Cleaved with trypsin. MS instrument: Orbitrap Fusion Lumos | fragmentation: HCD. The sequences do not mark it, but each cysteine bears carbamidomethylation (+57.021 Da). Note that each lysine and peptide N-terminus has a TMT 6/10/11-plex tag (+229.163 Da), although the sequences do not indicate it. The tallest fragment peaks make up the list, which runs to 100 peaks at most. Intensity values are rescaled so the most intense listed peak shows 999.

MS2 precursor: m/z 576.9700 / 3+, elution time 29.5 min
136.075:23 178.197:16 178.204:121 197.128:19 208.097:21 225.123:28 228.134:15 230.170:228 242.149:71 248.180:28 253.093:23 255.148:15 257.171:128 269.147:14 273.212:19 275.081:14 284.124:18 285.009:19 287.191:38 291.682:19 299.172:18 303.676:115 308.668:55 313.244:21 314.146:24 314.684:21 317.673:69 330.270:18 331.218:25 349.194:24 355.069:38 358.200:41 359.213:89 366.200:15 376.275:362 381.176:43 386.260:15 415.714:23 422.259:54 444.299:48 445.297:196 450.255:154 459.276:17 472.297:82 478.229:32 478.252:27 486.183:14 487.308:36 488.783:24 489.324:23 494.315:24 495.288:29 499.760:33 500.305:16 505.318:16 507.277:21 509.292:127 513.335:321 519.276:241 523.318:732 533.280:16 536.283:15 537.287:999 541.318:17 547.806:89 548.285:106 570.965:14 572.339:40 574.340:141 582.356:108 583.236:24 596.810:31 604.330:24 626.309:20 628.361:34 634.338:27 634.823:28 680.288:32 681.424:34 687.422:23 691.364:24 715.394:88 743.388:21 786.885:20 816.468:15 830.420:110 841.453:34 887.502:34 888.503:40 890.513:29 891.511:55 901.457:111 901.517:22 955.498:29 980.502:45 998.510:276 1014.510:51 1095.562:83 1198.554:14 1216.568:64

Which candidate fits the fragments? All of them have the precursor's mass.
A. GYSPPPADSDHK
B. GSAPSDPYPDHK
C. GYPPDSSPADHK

A

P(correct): 99%
Explained peaks: 376.275: y_1, 513.335: y_2, 257.171: y_2++, 628.361: y_3, 314.684: y_3++, 715.394: y_4, 358.200: y_4++, 830.420: y_5, 415.714: y_5++, 901.457: y_6, 998.510: y_7, 499.760: y_7++, 1095.562: y_8, 548.285: y_8++, 596.810: y_9++, 287.191: b_1, 450.255: b_2, 537.287: b_3, 634.338: b_4, 1014.510: b_8, 1216.568: b_10, 349.194: y_4-H2O++, 980.502: y_7-H2O, 519.276: b_3-H2O, 1198.554: b_10-H2O, 422.259: a_2, 509.292: a_3, 570.965: precursor-H2O+++, 253.093: int DH, 284.124: int PAD, 381.176: int PPAD, 478.229: int PPPAD, 486.183: int PADSD, 583.236: int PPADSD, 136.075: imm Y, 230.170: cleaved tag